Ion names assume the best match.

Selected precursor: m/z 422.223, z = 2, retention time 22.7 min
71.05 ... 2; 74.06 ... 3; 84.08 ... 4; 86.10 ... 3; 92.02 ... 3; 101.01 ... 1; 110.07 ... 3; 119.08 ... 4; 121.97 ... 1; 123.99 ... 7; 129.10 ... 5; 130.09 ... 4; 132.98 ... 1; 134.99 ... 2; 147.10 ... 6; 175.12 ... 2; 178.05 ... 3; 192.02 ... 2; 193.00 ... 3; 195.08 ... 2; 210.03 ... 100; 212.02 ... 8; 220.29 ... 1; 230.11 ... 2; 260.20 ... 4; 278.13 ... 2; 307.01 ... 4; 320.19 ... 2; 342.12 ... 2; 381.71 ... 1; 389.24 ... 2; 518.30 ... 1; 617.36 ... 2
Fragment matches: 260.20 [y2 +LK]; 389.24 [y3 +E]; 320.19 [y5++ +HI]; 342.12 [b3 +M[+15.9949]GH]; 129.10 [y1-H2O]; 130.09 [y1-NH3]; 278.13 [b3-CH4SO]; 84.08 [imm K-NH3]; 86.10 [imm L/I]; 110.07 [imm H]
Matches:
- M[+15.9949]GHIELK (probable, 90%)
Protein match: DNA-directed RNA polymerase subunit beta' (rpoC, Q97NQ8)
Organism: Streptococcus pneumoniae
Order not shown by the fragments: M1-G2, L6-K7

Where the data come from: Sampled organism(s): Streptococcus pneumoniae TIGR4. The study checks for ribosomal protein bL27 and its N-terminal processing in purified 70S ribosomes of Streptococcus pneumoniae. Ribosomes from wild-type TIGR4 are compared with those from a TIGR4 mutant lacking the Prp protease, one run each. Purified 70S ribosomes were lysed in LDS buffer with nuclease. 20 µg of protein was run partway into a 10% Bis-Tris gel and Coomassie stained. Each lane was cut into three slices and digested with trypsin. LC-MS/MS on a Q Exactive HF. The sample: strain: TIGR4; material: purified 70S ribosome; extract: in-gel trypsin digest, three gel slices. enzyme=trypsin. Run on Q Exactive HF.